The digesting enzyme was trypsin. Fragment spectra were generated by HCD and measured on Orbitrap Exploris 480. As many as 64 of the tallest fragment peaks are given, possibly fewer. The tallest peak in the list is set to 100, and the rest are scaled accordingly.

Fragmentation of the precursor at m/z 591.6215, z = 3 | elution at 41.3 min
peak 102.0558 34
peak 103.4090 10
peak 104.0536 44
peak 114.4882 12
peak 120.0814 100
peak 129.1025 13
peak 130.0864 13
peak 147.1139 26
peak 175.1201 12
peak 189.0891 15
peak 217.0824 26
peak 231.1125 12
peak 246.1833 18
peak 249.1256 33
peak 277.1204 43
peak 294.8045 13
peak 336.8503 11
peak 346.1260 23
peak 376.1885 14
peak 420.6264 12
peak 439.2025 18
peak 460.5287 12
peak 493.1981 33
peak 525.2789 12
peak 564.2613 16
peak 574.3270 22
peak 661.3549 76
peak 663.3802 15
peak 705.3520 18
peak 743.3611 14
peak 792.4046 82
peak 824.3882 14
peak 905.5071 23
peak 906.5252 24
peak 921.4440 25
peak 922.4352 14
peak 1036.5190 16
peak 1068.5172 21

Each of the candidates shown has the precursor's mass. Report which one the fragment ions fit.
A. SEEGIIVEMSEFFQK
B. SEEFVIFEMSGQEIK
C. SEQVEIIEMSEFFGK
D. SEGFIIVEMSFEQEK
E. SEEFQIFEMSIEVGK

Answer: B
For the b and y ions, the match counts are 3 for A, 10 for B, 2 for C, 2 for D and 4 for E.

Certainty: high
Annotation: 120.08 imm(F); 792.40 y7; 661.35 y6; 104.05 imm(M); 277.12 internal EF; 102.06 imm(E); 493.20 b4; 249.13 internal EF-CO; 147.11 y1; 217.08 b2; 921.44 y8; 346.13 b3; 574.33 y5; 1068.52 y9; 705.35 b6; 189.09 a2; 376.19 internal EFV; 129.10 y1-H2O; 130.09 y1-NH3